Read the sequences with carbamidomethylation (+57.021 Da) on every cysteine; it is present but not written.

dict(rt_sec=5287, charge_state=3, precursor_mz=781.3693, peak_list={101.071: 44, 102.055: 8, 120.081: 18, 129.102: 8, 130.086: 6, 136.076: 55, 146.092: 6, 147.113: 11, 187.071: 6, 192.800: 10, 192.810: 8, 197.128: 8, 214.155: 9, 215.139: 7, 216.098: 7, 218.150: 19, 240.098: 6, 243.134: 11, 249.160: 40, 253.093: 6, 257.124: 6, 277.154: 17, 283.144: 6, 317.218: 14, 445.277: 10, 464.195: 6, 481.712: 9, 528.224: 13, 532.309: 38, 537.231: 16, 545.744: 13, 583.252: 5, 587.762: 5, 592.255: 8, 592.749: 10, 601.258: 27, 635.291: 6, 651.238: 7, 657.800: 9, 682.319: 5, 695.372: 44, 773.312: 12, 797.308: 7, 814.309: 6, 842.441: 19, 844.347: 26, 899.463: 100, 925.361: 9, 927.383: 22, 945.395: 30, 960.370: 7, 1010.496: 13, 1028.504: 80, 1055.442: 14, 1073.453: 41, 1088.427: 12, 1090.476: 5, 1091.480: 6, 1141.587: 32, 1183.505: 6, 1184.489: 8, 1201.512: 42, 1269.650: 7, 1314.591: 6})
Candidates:
- IYEDHDATQQLQ(+0.98)GFYSQVAK - 99%
Chemical formula: C104H152N26O36
Error: -0.1 ppm
Bond coverage: 15 of 19
Neutral mass: 2341.086 Da
Order not fixed by the main ion series: I1-Y2, E3-D6
Ion assignments:
  147.11 y1
  218.15 y2
  317.22 y3
  445.28 y4
  532.31 y5
  695.37 y6
  842.44 y7
  899.46 y8
  1028.50 y9
  1141.59 y10
  1269.65 y11
  277.15 b2
  773.31 b6
  844.35 b7
  945.40 b8
  1073.45 b9
  537.23 b9(2+)
  1201.51 b10
  601.26 b10(2+)
  1314.59 b11
  657.80 b11(2+)
  129.10 y1-H2O
  130.09 y1-NH3
  1010.50 y9-H2O
  927.38 b8-H2O
  464.20 b8-H2O(2+)
  1055.44 b9-H2O
  528.22 b9-H2O(2+)
  1183.51 b10-H2O
  1184.49 b10-NH3
  592.26 b10-H2O(2+)
  592.75 b10-NH3(2+)
  249.16 a2
  187.07 int DA
  215.14 int LQ(+0.98)-CO
  216.10 int SQ
  243.13 int LQ(+0.98)
  253.09 int DH
  257.12 int QQ
  101.07 Imm-Q
  102.06 Imm-E
  120.08 Imm-F
  136.08 Imm-Y

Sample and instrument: The sample was taken from Homo sapiens. The protease here was trypsin. The fragments were produced by HCD.